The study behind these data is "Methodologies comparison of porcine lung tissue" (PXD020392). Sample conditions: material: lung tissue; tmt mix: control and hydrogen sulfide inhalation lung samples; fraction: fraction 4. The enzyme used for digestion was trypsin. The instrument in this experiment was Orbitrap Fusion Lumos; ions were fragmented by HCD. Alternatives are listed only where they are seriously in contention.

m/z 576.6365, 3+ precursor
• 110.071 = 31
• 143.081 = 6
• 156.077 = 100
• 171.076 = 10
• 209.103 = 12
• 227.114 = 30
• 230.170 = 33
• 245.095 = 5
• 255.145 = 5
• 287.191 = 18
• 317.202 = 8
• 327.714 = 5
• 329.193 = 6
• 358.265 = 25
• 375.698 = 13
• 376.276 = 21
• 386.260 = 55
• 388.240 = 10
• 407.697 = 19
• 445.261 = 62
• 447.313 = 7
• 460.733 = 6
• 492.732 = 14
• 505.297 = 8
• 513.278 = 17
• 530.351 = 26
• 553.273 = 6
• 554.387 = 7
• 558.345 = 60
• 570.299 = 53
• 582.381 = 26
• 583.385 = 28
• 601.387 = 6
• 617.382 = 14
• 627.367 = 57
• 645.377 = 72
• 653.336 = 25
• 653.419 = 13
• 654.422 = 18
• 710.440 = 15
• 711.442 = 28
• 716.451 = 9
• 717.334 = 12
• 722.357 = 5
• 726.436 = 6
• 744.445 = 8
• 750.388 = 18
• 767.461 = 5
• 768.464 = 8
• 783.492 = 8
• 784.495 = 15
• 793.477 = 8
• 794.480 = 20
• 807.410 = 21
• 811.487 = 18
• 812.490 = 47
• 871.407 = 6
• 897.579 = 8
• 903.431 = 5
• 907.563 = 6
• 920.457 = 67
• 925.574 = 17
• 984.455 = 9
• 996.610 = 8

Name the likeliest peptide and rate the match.
[TMT6plex]-SAGISVP[Oxidation]GPM[Oxidation]GPSGPR, 85%

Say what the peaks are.
645.377 (b5); 920.457 (y10-CH4SO); 445.261 (b3); 558.345 (b4); 627.367 (b5-H2O); 570.299 (y6); 230.170 (intact tag); 530.351 (a4); 653.336 (y7-CH4SO); 807.410 (y9-CH4SO); 407.697 (y8++); 750.388 (y8-CH4SO); 513.278 (y5); 617.382 (a5); 492.732 (y10++); 375.698 (y8-CH4SO++); 717.334 (y7); 388.240 (b2); 716.451 (a6); 984.455 (y10); 317.202 (b1); 744.445 (b6); 460.733 (y10-CH4SO++); 726.436 (b6-H2O); 329.193 (y3); 871.407 (y9); 553.273 (y6-NH3); 255.145 (y2-NH3)

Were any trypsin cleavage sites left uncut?
No missed cleavages.

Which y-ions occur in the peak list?
y3, y5, y6, y7, y8, y9 and y10.